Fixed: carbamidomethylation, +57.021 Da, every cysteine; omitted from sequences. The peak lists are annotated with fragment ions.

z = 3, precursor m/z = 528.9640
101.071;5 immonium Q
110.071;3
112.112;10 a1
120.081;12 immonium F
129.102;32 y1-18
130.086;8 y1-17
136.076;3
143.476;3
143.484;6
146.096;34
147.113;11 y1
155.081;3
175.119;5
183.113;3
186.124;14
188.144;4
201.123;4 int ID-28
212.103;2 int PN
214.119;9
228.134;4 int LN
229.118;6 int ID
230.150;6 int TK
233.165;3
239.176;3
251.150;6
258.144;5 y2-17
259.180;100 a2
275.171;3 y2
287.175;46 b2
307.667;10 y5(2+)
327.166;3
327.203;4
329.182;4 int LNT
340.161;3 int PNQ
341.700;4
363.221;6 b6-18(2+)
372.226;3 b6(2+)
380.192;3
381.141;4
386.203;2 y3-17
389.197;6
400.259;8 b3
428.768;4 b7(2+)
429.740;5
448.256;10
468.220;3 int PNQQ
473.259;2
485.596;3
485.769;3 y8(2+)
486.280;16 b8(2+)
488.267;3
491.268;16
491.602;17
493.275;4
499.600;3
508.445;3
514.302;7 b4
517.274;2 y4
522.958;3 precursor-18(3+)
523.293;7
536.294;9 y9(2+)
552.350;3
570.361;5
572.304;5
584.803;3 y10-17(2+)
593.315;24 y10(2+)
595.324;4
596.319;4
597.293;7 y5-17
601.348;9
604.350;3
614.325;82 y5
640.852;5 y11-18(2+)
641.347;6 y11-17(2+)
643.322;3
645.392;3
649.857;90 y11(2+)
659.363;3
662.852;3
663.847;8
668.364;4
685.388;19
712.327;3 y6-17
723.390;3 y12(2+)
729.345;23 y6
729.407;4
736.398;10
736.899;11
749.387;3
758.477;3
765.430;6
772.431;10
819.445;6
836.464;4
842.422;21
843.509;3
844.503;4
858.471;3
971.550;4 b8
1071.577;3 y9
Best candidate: [+26.0157]-LFLNTKIDPNQQK
How sure: moderate, 70%
Close rivals: -
Observed mass: 1583.870 Da

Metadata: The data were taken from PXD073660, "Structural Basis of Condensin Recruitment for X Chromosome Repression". Species: Caenorhabditis elegans. Conditions of this sample: treatment: BS3 cross-linking; dose: 0.5 mM BS3; extract: in-gel trypsin digest of cross-linked bands. Digestion was done with trypsin. The mass spectrometer was Orbitrap Ascend.